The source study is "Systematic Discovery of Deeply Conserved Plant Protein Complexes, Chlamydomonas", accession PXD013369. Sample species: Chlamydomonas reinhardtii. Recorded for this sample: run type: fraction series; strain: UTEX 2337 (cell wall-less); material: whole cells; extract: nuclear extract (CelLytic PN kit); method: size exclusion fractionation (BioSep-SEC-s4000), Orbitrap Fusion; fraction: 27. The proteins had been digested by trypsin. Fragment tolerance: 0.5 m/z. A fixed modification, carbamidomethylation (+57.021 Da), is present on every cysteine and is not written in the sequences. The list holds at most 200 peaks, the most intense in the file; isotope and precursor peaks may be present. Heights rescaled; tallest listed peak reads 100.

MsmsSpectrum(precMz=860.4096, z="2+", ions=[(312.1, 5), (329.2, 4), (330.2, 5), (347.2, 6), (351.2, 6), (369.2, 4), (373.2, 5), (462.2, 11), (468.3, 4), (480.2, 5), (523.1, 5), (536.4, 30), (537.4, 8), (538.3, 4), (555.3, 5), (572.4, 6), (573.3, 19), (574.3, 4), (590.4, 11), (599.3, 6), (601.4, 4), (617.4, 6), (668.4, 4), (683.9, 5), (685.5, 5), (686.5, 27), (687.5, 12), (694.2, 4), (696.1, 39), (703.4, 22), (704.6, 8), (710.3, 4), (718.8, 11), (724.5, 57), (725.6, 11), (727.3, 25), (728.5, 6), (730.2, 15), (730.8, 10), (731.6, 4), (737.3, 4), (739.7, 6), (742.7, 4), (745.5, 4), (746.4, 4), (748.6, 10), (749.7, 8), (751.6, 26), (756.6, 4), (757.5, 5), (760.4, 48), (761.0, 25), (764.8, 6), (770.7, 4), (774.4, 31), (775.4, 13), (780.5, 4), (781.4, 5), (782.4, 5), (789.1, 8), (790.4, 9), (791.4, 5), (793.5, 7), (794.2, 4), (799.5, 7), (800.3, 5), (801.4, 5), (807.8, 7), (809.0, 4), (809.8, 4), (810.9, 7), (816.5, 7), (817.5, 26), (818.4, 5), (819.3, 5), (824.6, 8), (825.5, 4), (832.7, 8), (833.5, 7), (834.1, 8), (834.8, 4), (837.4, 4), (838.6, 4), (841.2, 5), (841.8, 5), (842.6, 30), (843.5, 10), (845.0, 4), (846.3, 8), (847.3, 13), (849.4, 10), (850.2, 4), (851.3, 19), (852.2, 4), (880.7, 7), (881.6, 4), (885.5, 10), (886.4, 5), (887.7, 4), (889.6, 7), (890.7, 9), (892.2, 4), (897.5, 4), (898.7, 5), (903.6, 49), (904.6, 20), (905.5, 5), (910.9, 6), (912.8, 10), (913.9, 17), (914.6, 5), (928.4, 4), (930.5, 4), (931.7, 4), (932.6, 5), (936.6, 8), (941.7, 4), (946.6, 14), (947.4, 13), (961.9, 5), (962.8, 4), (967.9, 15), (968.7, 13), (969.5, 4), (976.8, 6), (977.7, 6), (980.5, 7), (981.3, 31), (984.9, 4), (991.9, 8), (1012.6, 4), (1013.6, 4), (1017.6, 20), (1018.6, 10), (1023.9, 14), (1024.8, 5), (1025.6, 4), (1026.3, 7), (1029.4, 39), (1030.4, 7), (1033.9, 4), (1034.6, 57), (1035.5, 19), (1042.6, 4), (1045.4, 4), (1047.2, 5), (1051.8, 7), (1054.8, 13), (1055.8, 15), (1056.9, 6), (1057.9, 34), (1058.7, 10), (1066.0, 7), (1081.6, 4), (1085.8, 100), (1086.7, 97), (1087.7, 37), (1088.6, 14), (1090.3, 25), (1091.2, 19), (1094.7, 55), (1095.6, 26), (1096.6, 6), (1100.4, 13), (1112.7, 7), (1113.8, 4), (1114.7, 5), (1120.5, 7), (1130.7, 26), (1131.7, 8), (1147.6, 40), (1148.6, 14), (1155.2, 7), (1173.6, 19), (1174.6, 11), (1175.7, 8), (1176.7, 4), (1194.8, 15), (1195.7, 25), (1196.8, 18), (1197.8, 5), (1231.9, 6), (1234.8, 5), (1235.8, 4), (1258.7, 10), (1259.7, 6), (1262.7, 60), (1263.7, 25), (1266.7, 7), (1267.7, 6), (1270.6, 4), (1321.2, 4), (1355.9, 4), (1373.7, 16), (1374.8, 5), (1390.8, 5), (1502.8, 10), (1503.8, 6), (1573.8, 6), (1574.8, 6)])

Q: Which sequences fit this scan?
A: AEEKDLMEALQDEAK
ID confidence: 0.99
Other possibilities: nothing close

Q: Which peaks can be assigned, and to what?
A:
| m/z | ion |
|---|---|
| 1262.7 | y11 |
| 1034.6 | y9 |
| 903.6 | y8 |
| 760.4 | y13++ |
| 1147.6 | y10 |
| 696.1 | y12++ |
| 774.4 | y7 |
| 686.5 | b6 |
| 817.5 | b7 |
| 1130.7 | b10 |
| 1263.7 | y11 M+1 |
| 703.4 | y6 |
| 1017.6 | b9 |
| 904.6 | y8 M+1 |
| 573.3 | b5 |
| 1035.5 | y9 M+1 |
| 1373.7 | b12 |
| 946.6 | b8 |
| 1148.6 | y10 M+1 |
| 775.4 | y7 M+1 |
| 687.5 | b6 M+1 |
| 590.4 | y5 |
| 462.2 | y4 |
| 1502.8 | b13 |
| 1258.7 | b11 |
| 1018.6 | b9 M+1 |
| 885.5 | y8-H2O |
| 704.6 | y6 M+1 |
| 1131.7 | b10 M+1 |
| 799.5 | b7-H2O |
| 1112.7 | b10-H2O |
| 1259.7 | b11 M+1 |
| 572.4 | y5-H2O |
| 1503.8 | b13 M+1 |
| 1573.8 | b14 |
| 347.2 | y3 |
| 1574.8 | b14 M+1 |
| 757.5 | y7-NH3 |
| 818.4 | b7 M+1 |
| 1390.8 | y12 |
| 312.1 | b3-H2O |
| 1374.8 | b12 M+1 |
| 685.5 | y6-H2O |
| 330.2 | b3 |
| 800.3 | b7-H2O M+1 |
| 555.3 | b5-H2O |
| 668.4 | b6-H2O |
| 574.3 | b5 M+1 |
| 1113.8 | b10-H2O M+1 |